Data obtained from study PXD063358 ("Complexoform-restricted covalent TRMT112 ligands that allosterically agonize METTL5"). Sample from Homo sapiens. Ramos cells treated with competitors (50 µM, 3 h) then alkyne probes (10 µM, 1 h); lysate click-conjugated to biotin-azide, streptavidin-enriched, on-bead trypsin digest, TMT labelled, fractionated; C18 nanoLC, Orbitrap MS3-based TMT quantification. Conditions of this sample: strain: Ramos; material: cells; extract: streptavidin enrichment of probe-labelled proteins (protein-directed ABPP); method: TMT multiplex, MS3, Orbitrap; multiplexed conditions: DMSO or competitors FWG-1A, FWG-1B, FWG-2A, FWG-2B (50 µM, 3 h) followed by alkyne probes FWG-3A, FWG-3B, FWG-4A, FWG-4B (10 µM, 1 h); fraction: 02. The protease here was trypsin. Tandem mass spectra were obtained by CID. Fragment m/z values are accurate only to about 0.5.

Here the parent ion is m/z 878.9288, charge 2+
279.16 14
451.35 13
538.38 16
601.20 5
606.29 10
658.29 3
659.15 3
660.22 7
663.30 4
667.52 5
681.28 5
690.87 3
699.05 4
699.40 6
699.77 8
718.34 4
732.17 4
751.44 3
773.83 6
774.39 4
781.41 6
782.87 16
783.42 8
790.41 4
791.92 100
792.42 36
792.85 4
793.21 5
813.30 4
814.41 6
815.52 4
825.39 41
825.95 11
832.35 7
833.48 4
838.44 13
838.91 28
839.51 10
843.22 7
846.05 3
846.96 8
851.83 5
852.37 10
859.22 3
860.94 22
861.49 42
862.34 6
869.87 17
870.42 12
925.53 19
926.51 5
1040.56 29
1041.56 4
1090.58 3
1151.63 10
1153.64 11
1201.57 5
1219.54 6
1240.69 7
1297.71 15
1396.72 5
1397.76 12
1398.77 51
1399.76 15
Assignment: SSPSTGSLDSGNESK(+304.21)
P(correct): 99%
Chemical formula: C64[13C]7H118N18[15N]2O31
Theoretical neutral mass: 1755.8447 Da
Precursor mass error: -1.0 ppm
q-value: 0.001
From protein: Arf-GAP with coiled-coil, ANK repeat and PH domain-containing protein 2 (ACAP2, Q15057)
Neutral mass: 1755.843 Da
Stretches of unproven order: P3-S4
Fragment ions:
m/z 451.35: y1
m/z 538.38: y2
m/z 667.52: y3
m/z 699.40: b8-H2O
m/z 699.77: y11 2+
m/z 781.41: y4
m/z 791.92: y13 2+
m/z 814.41: b9-H2O
m/z 815.52: b9-H2O M+1
m/z 832.35: b9
m/z 833.48: b9 M+1
m/z 838.44: y5
m/z 869.87: prec-H2O 2+
m/z 925.53: y6
m/z 926.51: y6 M+1
m/z 1040.56: y7
m/z 1041.56: y7 M+1
m/z 1090.58: b12
m/z 1153.64: y8
m/z 1201.57: b13-H2O
m/z 1219.54: b13
m/z 1240.69: y9
m/z 1297.71: y10
m/z 1398.77: y11
m/z 1399.76: y11 M+1